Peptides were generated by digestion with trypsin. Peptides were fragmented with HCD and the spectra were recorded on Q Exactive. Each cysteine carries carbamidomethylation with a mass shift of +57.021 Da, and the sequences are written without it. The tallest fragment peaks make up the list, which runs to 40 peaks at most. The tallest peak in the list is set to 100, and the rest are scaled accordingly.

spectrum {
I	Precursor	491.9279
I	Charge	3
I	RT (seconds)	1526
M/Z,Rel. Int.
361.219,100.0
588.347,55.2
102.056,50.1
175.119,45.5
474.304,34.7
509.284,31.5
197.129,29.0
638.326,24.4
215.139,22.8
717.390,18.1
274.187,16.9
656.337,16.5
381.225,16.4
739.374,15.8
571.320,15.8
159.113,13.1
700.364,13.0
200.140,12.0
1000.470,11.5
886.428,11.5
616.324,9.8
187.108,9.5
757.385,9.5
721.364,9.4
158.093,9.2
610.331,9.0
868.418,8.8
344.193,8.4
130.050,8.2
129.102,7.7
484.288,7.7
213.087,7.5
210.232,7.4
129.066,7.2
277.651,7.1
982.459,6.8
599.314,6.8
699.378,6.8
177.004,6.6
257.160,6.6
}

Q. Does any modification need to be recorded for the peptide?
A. No, nothing to report.

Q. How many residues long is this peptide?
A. Number of residues: 12.

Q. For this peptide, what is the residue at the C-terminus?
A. R = arginine.

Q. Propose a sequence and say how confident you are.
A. EIRQETENISVR, probability 99%

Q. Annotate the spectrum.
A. y1+ (175.119) | y2+ (274.187) | y3+ (361.219) | y4+ (474.304) | y5+ (588.347) | y6+ (717.390) | y10++ (616.324) | b5+ (656.337) | b6+ (757.385) | b7+ (886.428) | b8+ (1000.470) | y1-NH3+ (158.093) | y2-NH3+ (257.160) | y3-NH3+ (344.193) | y5-NH3+ (571.320) | y6-H2O+ (699.378) | y6-NH3+ (700.364) | b3-H2O+ (381.225) | b4-H2O+ (509.284) | b5-H2O+ (638.326) | b6-H2O+ (739.374) | b7-H2O+ (868.418) | b8-H2O+ (982.459) | a1+ (102.056) | a2+ (215.139) | internal SV-CO (159.113) | internal SV (187.108)

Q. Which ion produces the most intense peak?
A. What appears at m/z 361.219 is y3+, namely the last 3 residues (SVR), charge 1+.